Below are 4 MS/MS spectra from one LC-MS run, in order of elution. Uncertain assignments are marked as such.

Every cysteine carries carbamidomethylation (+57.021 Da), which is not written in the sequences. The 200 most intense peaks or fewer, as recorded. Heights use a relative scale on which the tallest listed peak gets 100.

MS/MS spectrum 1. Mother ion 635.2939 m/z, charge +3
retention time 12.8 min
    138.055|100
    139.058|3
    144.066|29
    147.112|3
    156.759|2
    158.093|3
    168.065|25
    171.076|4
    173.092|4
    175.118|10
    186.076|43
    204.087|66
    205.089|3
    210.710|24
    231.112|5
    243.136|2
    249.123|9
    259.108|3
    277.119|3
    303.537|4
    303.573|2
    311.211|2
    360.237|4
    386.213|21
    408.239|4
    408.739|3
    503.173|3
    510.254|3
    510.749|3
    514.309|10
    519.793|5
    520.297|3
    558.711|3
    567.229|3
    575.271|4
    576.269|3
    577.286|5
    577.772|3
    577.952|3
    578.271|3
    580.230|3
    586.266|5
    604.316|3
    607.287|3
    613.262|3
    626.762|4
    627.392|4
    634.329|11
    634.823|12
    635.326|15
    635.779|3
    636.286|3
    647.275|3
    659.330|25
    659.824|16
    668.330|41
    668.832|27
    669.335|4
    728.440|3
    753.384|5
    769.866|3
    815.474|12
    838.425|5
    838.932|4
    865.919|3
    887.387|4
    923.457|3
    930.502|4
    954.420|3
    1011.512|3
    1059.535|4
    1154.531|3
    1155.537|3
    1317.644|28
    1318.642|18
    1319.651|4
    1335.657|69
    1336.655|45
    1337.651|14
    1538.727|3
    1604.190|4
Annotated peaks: {"175.118": "y_1", "386.213": "y_3", "514.309": "y_4", "627.392": "y_5", "728.440": "y_6", "815.474": "y_7", "408.239": "y_7²⁺", "930.502": "y_8", "1059.535": "y_9", "277.119": "b_2", "158.093": "y_1-NH3", "259.108": "b_2-H2O", "503.173": "b_4-H2O", "249.123": "a_2", "138.055": "HexNAc fragment", "144.066": "HexNAc fragment", "168.065": "HexNAc-2H2O", "186.076": "HexNAc-H2O", "204.087": "HexNAc", "668.330": "Y0²⁺", "769.866": "Y1²⁺", "1335.657": "Y0", "1538.727": "Y1", "139.058": "HexNAc fragment isotope", "205.089": "HexNAc isotope", "408.739": "y_7²⁺ isotope", "668.832": "Y0²⁺ isotope", "669.335": "Y0²⁺ 2nd isotope", "1336.655": "Y0 isotope", "1337.651": "Y0 2nd isotope"}
Rank 1: EFEDSTLKPNR and O-linked sugar of composition HexNAc2Hex1 (+568.212 Da), position not fixed by the fragments (highly likely)

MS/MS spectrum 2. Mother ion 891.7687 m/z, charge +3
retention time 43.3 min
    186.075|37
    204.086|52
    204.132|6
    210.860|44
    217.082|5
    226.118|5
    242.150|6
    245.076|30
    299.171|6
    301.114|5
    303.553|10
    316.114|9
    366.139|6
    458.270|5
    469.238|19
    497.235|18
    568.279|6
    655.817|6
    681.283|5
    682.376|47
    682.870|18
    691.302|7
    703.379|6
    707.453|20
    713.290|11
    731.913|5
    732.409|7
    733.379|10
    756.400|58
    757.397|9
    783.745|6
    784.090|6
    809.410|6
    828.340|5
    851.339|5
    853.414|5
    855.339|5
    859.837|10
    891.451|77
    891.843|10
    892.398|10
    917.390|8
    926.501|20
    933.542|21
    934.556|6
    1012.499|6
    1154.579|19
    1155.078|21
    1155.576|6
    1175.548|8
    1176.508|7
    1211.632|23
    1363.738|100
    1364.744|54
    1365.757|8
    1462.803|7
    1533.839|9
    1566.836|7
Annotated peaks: no assignments
Rank 1: unknown

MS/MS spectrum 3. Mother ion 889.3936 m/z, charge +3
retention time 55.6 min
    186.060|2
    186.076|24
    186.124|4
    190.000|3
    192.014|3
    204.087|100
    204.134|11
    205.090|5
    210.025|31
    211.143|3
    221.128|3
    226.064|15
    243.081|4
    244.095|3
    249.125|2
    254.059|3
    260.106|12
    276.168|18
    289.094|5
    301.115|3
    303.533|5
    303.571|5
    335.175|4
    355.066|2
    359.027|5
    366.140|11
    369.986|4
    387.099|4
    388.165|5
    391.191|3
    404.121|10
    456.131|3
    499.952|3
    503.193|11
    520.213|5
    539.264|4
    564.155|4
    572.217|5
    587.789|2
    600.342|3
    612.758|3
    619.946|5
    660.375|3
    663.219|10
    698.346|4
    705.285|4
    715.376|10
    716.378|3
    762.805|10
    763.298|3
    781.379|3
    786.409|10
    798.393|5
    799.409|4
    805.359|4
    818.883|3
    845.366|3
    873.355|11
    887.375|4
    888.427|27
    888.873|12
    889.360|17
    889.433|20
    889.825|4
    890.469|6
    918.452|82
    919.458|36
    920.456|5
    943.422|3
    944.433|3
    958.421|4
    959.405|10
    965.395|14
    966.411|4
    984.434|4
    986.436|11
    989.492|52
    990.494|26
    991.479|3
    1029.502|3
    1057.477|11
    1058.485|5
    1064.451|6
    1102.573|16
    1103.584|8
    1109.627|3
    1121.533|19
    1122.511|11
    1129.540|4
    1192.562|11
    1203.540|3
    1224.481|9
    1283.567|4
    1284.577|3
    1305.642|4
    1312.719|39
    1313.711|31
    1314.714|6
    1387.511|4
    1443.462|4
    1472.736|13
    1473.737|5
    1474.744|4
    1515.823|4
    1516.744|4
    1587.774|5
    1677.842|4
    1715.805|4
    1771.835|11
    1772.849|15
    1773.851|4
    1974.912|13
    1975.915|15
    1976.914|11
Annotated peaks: {"276.168": "y_2", "391.191": "y_3", "715.376": "y_6", "786.409": "y_7", "1109.627": "y_10", "260.106": "b_2", "388.165": "b_3", "503.193": "b_4", "663.219": "b_5", "873.355": "b_7", "986.436": "b_8", "1057.477": "b_9", "698.346": "y_6-NH3", "845.366": "a_7", "186.076": "HexNAc-H2O", "204.087": "HexNAc", "366.140": "HexHexNAc", "1771.835": "Y0", "1974.912": "Y1", "404.121": "CQD internal", "564.155": "CQDC internal", "205.090": "HexNAc isotope", "716.378": "y_6 isotope", "1058.485": "b_9 isotope", "1772.849": "Y0 isotope", "1773.851": "Y0 2nd isotope", "1975.915": "Y1 isotope", "1976.914": "Y1 2nd isotope"}
Rank 1: VCQDCPLLAPLN[Glycan:HexNAc2Hex3]DTR picked at isotope +2 (highly likely)

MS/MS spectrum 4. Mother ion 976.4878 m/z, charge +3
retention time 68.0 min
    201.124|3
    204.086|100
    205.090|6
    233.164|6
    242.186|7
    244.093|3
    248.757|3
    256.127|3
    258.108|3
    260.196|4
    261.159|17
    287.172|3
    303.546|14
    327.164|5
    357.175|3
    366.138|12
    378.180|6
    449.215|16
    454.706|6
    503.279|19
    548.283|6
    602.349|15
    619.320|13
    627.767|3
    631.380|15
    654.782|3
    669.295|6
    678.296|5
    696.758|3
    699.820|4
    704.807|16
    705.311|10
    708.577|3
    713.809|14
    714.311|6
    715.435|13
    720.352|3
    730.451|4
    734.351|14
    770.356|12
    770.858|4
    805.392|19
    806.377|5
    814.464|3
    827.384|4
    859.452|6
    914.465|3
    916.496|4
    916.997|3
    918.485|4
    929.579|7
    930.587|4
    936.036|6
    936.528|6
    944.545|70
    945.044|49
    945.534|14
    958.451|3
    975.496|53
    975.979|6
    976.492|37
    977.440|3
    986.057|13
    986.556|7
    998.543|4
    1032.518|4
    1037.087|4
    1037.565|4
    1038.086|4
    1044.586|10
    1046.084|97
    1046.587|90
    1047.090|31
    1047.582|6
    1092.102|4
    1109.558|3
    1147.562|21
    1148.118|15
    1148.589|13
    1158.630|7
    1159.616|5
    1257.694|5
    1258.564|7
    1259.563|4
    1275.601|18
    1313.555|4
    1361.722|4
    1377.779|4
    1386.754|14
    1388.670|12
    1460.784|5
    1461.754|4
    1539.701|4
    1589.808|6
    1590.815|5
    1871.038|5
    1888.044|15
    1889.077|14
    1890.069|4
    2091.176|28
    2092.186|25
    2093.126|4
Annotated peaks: {"260.196": "y_2", "503.279": "y_4", "602.349": "y_5", "715.435": "y_6", "929.579": "y_8", "1044.586": "y_9", "1158.630": "y_10", "1257.694": "y_11", "1386.754": "y_12", "814.464": "y_14²⁺", "261.159": "b_2", "631.380": "b_5", "730.451": "b_6", "242.186": "y_2-H2O", "233.164": "a_2", "204.086": "HexNAc", "366.138": "HexHexNAc", "944.545": "Y0²⁺", "1046.084": "Y1²⁺", "1888.044": "Y0", "2091.176": "Y1", "244.093": "NE internal", "357.175": "NEL internal", "205.090": "HexNAc isotope", "930.587": "y_8 isotope", "945.044": "Y0²⁺ isotope", "1046.587": "Y1²⁺ isotope", "1047.090": "Y1²⁺ 2nd isotope", "2092.186": "Y1 isotope"}
Rank 1: IFLKEVNDTLLVNELK with an N-glycan of about 1038 Da, composition not settled, taking the precursor as the M+1 isotope peak (highly likely)

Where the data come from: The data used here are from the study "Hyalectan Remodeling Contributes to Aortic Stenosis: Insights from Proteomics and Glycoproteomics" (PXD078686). The sample was prepared from Homo sapiens. Human aortic valve leaflets from heart transplant donors (controls) and from patients with calcific aortic valve disease, the latter split into noncalcified and calcified regions, were profiled by extracellular matrix proteomics to study hyalectan remodelling. This dataset holds the guanidine hydrochloride (core matrisome) extracts. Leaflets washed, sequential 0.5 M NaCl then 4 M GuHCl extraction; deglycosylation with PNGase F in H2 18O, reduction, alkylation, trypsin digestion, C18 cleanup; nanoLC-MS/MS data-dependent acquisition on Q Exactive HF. The sample: material: aortic valve leaflet; extract: 4 M guanidine hydrochloride extract (core matrisome), deglycosylated. The protein sample was treated with trypsin for digestion. Precursors were fragmented using HCD; instrument: Q Exactive HF.